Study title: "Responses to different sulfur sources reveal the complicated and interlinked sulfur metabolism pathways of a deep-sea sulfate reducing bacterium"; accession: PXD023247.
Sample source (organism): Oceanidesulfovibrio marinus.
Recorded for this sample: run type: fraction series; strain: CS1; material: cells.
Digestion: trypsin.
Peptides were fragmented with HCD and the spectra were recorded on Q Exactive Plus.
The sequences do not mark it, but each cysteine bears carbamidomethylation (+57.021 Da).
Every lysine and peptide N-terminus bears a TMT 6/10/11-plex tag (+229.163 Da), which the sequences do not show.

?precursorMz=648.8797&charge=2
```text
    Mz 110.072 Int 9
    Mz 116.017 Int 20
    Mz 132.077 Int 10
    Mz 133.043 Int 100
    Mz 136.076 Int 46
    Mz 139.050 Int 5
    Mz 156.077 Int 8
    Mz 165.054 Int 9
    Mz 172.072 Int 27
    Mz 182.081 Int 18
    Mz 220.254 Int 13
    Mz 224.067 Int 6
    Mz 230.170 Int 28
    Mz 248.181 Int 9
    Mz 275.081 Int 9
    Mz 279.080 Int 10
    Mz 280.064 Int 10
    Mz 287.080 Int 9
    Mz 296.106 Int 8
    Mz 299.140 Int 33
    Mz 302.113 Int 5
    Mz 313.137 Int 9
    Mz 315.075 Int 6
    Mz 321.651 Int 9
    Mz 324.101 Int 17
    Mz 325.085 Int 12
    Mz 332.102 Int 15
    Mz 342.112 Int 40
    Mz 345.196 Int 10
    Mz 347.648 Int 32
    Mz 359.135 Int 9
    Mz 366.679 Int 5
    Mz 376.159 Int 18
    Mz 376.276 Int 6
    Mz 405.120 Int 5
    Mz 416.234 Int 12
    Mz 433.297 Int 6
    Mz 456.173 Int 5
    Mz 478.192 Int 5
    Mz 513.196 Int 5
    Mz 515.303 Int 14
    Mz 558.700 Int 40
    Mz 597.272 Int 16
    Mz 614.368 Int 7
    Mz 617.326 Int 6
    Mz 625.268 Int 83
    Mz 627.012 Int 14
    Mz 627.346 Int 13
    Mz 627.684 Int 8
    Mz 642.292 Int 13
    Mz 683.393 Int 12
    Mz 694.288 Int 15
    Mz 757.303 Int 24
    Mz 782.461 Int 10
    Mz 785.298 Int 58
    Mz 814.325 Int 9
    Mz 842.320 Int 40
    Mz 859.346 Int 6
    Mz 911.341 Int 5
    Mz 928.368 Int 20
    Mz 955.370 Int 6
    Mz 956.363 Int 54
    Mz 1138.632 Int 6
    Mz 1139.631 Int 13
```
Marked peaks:
y1 +K: 376.276
y2 +G: 433.297
y4 +SY: 683.393
y5 +V: 782.461
b1 +D: 345.196
b2 +A: 416.234
b3 +V: 515.303
b4 +V: 614.368
imm(Y): 136.076
intact tag: 230.170
Top hit: DAVVSYGK 0.90
Modifications: only the fixed ones
Error: -3.3 ppm
Explained intensity: 14%
Cleavages seen: 6 of 7